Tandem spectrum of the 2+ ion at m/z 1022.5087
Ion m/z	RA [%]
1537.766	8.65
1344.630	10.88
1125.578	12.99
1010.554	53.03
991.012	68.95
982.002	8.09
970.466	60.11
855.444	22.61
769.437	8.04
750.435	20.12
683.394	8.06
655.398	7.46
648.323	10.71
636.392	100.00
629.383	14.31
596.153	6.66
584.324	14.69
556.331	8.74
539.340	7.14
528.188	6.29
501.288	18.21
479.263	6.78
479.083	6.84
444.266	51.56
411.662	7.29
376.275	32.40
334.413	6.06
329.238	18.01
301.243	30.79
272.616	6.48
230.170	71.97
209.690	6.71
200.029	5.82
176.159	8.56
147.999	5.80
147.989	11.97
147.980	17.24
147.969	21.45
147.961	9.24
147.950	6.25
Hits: {"[+229.1629]-VDGM[+15.9949]VGDDPYNPYK[+229.1629]": 0.99}
Modifications: a TMT 6/10/11-plex tag on the N-terminus, oxidation on M4 and a TMT 6/10/11-plex tag on K14
Formula: C85[13C]8H140N18[15N]2O29S
Mass error: +0.2 ppm
Backbone bonds with an ion: 10 of 13
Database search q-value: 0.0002
Source protein: Lysyl oxidase homolog (LOX, A0A8C0Q980)
Protein positions: 155-168
Precursor neutral mass: 2043.003 Da
Residues whose order the peaks leave open: V5-D7, P9-Y10
Fragment assignments: y1 at 376.275; y2 at 539.340; y3 at 636.392; y4 at 750.435; y6 at 1010.554; y7 at 1125.578; b1 at 329.238; b2 at 444.266; b3 at 501.288; b4 at 648.323; b4-CH4SO at 584.324; b5-CH4SO at 683.394; b7-CH4SO at 855.444; b8-CH4SO at 970.466; b11-CH4SO at 1344.630; a1 at 301.243; whole tag at 230.170

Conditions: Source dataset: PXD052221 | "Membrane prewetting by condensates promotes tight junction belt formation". Sample source (organism): Canis lupus familiaris. Experimental condition: strain: MDCK-II. Digestion was done with trypsin. Recorded on Orbitrap Fusion Lumos.